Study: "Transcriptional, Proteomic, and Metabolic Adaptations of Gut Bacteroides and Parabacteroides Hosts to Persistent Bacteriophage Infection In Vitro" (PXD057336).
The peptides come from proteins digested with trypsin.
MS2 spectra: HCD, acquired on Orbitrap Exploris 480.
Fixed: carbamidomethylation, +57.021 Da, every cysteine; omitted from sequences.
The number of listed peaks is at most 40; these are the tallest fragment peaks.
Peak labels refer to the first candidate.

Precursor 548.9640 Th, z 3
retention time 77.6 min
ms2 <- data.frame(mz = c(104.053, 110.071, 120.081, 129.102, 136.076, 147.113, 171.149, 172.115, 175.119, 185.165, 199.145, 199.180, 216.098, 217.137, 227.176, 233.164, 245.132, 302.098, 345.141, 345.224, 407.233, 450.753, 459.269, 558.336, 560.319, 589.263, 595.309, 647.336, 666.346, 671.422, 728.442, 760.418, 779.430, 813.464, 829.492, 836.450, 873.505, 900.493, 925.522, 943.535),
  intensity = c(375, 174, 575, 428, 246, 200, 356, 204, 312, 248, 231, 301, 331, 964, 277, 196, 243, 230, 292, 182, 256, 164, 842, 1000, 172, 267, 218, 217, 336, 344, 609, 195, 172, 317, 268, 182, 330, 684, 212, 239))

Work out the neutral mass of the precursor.
The value is 1643.870 Da, the product of (m/z − 1.00728) and 3.

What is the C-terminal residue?
Arginine, R.

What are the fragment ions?
M immonium 104.053, y1+ 175.119, int TN 216.098, a2+ 217.137, b2+ 245.132, int TNE 345.141, y3+ 345.224, y4+ 459.269, y5+ 558.336, b5+ 589.263, y6+ 671.422, y7+ 728.442, y8+ 829.492, y9-H2O+ 925.522, y9+ 943.535

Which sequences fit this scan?
1) MITNELNTGLVNAVR (secure, 99%)